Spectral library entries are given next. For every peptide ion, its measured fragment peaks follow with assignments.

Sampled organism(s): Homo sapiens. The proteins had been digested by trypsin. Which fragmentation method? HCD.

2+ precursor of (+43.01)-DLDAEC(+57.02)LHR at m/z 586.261
peak 101.071 I=6
peak 102.056 I=8 immonium E
peak 110.072 I=23 immonium H
peak 112.087 I=13 immonium R-NH3
peak 115.087 I=5
peak 116.071 I=8
peak 126.128 I=15
peak 127.125 I=12
peak 127.131 I=17
peak 128.129 I=15
peak 129.132 I=17
peak 129.138 I=16
peak 130.098 I=4
peak 130.141 I=19
peak 131.045 I=15 a1
peak 131.138 I=20
peak 133.043 I=6 immonium C(cam)
peak 158.093 I=14 y1-NH3
peak 158.118 I=12
peak 159.040 I=21 b1
peak 159.077 I=10
peak 173.092 I=4
peak 175.119 I=100 y1
peak 183.113 I=10
peak 186.076 I=6
peak 186.113 I=5
peak 187.072 I=7
peak 201.087 I=5
peak 201.124 I=47
peak 226.119 I=5
peak 227.103 I=10
peak 229.119 I=33
peak 230.170 I=18
peak 244.129 I=4 a2
peak 248.182 I=8
peak 252.146 I=6
peak 272.124 I=14 b2
peak 290.146 I=8
peak 295.151 I=10 y2-NH3
peak 300.119 I=7
peak 300.155 I=5 int(LDA)
peak 301.207 I=5
peak 312.178 I=23 y2
peak 344.145 I=12
peak 387.152 I=10 b3
peak 393.692 I=4
peak 425.263 I=11 y3
peak 473.256 I=10
peak 487.300 I=7
peak 515.331 I=15
peak 584.304 I=4
peak 659.320 I=11
peak 697.320 I=5
peak 701.395 I=10
peak 714.334 I=9 y5
peak 715.337 I=17
peak 785.374 I=15 y6
peak 786.376 I=31
peak 883.386 I=5
peak 884.374 I=4
peak 900.391 I=10 y7
peak 901.402 I=40
peak 1014.479 I=4
peak 1017.507 I=4
P(correct): 0.99

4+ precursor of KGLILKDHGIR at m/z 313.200
peak 110.072 I=44 immonium H
peak 120.081 I=33
peak 129.103 I=100
peak 133.128 I=13
peak 136.076 I=25
peak 137.117 I=62
peak 143.118 I=61 int(GL-CO)
peak 147.113 I=8
peak 155.127 I=9
peak 166.061 I=12
peak 169.097 I=26 b2-NH3
peak 171.113 I=12 int(GL)
peak 175.119 I=34 y1
peak 178.134 I=8
peak 181.098 I=13
peak 183.150 I=13
peak 184.139 I=26
peak 185.128 I=7
peak 197.165 I=9
peak 199.181 I=15
peak 219.149 I=7
peak 223.156 I=9
peak 234.122 I=11
peak 241.645 I=26 y4²⁺
peak 244.129 I=8 int(KD)
peak 244.166 I=9
peak 249.160 I=13
peak 251.150 I=18
peak 253.094 I=9 int(DH)
peak 266.162 I=10
peak 277.154 I=9
peak 281.196 I=14 b3-H2O
peak 282.181 I=47 b3-NH3
peak 287.516 I=26
peak 288.207 I=11
peak 296.848 I=8
peak 299.159 I=18 y5²⁺
peak 299.208 I=27 b3
peak 304.441 I=7
peak 308.942 I=38 p-NH3⁴⁺
peak 309.194 I=34 p-NH3⁴⁺ 13C
peak 317.863 I=8 y8³⁺
peak 344.711 I=8
peak 345.225 I=65 y3
peak 354.200 I=11 y6-H2O²⁺
peak 354.694 I=22 y6-NH3²⁺
peak 363.207 I=60 y6²⁺
peak 367.270 I=27
peak 374.566 I=13 y10³⁺
peak 384.298 I=7 a4
peak 395.264 I=19 b4-NH3
peak 410.743 I=9 y7-H2O²⁺
peak 412.293 I=10 b4
peak 416.261 I=8
peak 419.749 I=66 y7²⁺
peak 466.277 I=7
peak 476.291 I=28 y8²⁺
peak 482.284 I=76 y4
peak 572.363 I=7
peak 579.296 I=7 y5-H2O
peak 591.363 I=11
peak 597.311 I=74 y5
peak 616.398 I=11
peak 725.408 I=24 y6
P(correct): 0.99

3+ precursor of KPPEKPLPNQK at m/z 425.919
peak 111.092 I=2
peak 112.515 I=2
peak 126.933 I=2
peak 129.103 I=83 y1-H2O
peak 130.087 I=4 y1-NH3
peak 139.087 I=2
peak 147.077 I=5
peak 147.113 I=4 y1
peak 148.052 I=2
peak 165.140 I=6
peak 170.977 I=2
peak 183.150 I=14 int(PL-CO)
peak 192.554 I=2
peak 199.108 I=6 int(PE-CO)
peak 208.146 I=5 b2-H2O
peak 209.129 I=5 b2-NH3
peak 211.144 I=6 int(PL)
peak 212.104 I=8 int(PN)
peak 223.511 I=3
peak 226.155 I=8 b2
peak 227.103 I=22 int(PE)
peak 240.134 I=14
peak 243.638 I=4 y4²⁺
peak 257.162 I=5 y2-H2O
peak 258.145 I=6 y2-NH3
peak 286.022 I=4
peak 317.699 I=7
peak 324.155 I=7 int(PPE)
peak 333.034 I=3
peak 334.134 I=3
peak 339.237 I=4 int(KPL)
peak 340.163 I=14 int(PNQ)
peak 348.706 I=6 y6²⁺
peak 355.198 I=15 int(PEK)
peak 358.175 I=4
peak 383.222 I=15 y10³⁺
peak 389.214 I=5 y3
peak 400.299 I=3
peak 420.243 I=7 p-NH3³⁺
peak 452.252 I=33 b4
peak 469.241 I=16 y4-NH3
peak 486.268 I=100 y4
peak 525.803 I=49 y9²⁺
peak 537.344 I=5
peak 565.333 I=16 int(PEKPL)
peak 565.814 I=6 y10-NH3²⁺
peak 566.326 I=6
peak 574.328 I=94 y10²⁺
peak 578.602 I=4
peak 634.390 I=6
peak 662.383 I=7 int(PPEKPL)
peak 675.369 I=16
peak 696.405 I=49 y6
peak 824.492 I=5 y7
peak 1050.585 I=5 y9
peak 1271.132 I=4
P(correct): 0.99